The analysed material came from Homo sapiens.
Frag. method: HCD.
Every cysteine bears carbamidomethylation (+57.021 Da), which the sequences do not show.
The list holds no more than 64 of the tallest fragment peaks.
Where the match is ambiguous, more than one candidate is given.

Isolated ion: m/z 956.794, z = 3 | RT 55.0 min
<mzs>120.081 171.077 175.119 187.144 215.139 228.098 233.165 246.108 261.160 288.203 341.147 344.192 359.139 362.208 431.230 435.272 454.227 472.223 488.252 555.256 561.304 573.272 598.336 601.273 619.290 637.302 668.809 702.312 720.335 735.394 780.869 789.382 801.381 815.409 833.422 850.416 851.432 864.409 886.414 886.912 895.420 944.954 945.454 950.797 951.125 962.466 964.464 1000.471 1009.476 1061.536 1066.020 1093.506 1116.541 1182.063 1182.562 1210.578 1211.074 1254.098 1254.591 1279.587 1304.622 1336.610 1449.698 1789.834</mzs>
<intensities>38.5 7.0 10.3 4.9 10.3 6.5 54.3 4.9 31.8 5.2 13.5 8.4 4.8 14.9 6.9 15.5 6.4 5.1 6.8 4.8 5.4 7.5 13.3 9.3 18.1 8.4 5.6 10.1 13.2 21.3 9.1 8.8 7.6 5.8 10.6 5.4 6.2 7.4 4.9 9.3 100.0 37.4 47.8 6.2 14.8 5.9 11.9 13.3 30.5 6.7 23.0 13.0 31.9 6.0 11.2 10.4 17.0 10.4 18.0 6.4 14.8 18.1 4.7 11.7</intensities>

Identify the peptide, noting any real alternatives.
FLTSGMTLEVPDQLGWENDHYFLR - 99%

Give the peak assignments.
895.420 is y_14^2+ | 233.165 is a_2 | 945.454 is y_15^2+ isotope | 120.081 is immonium F | 944.954 is y_15^2+ | 1116.541 is y_18^2+ | 261.160 is b_2 | 1009.476 is y_16^2+ | 1066.020 is y_17^2+ | 735.394 is y_5 | 1336.610 is y_10 | 619.290 is b_6-18 | 1254.591 is y_21^2+ isotope | 1211.074 is y_20^2+ isotope | 435.272 is y_3 | 362.208 is b_3 | 1304.622 is y_22^2+ | 951.125 is precursor-17^3+ | 341.147 is internal PDQ | 598.336 is y_4 | 1000.471 is y_16-18^2+ | 720.335 is b_7-18 | 1093.506 is y_8 | 964.464 is y_7 | 1789.834 is y_14 | 1182.562 is y_19^2+ isotope | 833.422 is b_8-18 | 1210.578 is y_20^2+ | 1254.098 is y_21^2+ | 215.139 is internal LT | 175.119 is y_1 | 886.912 is y_14-17^2+ | 780.869 is y_12-17^2+ | 789.382 is y_12^2+ | 637.302 is b_6 | 431.230 is b_4-18 | 488.252 is b_5-18 | 1061.536 is b_10-18 | 228.098 is internal TSG-18 | 454.227 is internal PDQL | 1279.587 is y_9 | 851.432 is b_8 | 950.797 is precursor-18^3+ | 1182.063 is y_19^2+ | 962.466 is b_9-18 | 668.809 is y_10^2+ | 850.416 is y_6 | 288.203 is y_2 | 886.414 is y_14-18^2+ | 246.108 is internal TSG | 187.144 is internal LT-28 | 1449.698 is y_11